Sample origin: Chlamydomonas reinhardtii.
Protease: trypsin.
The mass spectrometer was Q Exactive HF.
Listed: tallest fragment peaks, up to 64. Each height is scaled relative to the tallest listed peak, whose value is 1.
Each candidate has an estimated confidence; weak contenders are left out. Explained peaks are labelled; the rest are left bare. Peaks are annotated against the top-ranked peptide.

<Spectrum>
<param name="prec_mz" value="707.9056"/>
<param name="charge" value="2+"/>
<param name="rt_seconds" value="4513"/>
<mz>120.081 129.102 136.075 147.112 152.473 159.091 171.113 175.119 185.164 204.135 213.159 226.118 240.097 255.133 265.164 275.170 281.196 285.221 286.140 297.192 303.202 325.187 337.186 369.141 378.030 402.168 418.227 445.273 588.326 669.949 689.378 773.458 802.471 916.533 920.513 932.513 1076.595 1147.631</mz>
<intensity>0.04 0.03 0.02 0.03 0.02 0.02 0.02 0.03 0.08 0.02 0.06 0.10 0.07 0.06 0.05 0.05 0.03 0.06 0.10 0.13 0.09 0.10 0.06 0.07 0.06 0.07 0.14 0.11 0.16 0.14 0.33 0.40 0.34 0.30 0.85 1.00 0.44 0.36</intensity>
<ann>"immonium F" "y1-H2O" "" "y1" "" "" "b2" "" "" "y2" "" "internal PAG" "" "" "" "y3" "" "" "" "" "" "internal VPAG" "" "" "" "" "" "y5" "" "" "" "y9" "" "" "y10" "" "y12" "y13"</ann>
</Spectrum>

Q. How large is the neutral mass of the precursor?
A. 1413.797 Da, where the mass equals 2 times (m/z − 1.00728).

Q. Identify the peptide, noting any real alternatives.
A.
1. AVPAGVFGSLAGLAGK, high